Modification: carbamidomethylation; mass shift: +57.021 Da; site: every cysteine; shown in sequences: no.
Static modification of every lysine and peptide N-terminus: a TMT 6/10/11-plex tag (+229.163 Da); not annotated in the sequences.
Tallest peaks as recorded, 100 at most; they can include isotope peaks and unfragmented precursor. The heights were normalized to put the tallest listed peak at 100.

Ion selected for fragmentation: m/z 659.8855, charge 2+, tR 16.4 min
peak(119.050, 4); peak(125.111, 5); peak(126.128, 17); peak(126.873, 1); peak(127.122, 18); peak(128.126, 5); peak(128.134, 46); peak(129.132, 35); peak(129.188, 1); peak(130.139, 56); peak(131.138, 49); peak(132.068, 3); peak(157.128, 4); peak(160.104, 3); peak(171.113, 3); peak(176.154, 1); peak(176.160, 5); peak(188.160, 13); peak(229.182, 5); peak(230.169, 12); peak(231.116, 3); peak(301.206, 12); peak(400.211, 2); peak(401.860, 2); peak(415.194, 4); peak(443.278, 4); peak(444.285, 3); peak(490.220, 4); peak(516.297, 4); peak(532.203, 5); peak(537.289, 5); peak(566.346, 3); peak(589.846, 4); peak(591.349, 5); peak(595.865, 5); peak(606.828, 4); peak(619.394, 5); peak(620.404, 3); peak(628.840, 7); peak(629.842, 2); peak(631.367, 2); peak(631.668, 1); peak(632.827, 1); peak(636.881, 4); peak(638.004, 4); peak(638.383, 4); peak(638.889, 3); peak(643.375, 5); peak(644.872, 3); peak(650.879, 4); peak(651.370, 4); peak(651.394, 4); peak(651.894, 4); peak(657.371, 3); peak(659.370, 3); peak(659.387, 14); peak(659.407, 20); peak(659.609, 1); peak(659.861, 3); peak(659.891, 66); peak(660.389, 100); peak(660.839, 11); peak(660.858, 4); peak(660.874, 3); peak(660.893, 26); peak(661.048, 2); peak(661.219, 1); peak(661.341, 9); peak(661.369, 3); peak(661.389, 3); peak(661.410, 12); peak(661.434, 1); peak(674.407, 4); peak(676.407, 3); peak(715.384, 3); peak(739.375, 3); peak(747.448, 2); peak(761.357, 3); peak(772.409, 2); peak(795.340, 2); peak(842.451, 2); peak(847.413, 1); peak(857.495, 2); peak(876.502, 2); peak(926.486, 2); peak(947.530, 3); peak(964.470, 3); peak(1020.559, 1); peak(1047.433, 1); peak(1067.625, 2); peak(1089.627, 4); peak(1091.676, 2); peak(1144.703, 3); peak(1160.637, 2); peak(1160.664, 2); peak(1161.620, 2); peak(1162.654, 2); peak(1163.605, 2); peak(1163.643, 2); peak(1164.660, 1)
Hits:
#1 AAAEAGAATK: secure, 99%
PTMs: only the fixed ones
Chemical formula: C51[13C]8H101N13[15N]2O18
Calculated monoisotopic mass: 1317.7658 Da
Mass error: -7.1 ppm
Matched intensity: 36%
Cleavages seen: 6 of 9
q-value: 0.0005
From protein: Uncharacterized protein (HaLaN_30691, A0A6A0AHV9)
Position in protein: 7-16
Observed mass: 1317.756 Da
Residues the ladder does not order: A5-G6, T9-K10
Peak identities: 126.13 reporter, 127.12 reporter, 128.13 reporter, 128.13 reporter, 129.13 reporter, 130.14 reporter, 131.14 reporter, 230.17 whole tag, 301.21 b1, 443.28 b3, 619.39 y4, 650.88 p-H2O++, 651.37 p-NH3++, 747.45 y6, 842.45 b8, 876.50 y7, 947.53 y8

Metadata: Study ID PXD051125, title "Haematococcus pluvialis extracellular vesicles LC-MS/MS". The sample: organism: Haematococcus pluvialis; material: extracellular vesicles from culture medium; treatment: high light (350 µmol/m2/s) and sodium acetate (45 mM) stress; extract: exosome protein extraction kit, tryptic peptides; method: TMT labelling, HPLC fractionation, LC-MS/MS. Protein cleavage by trypsin.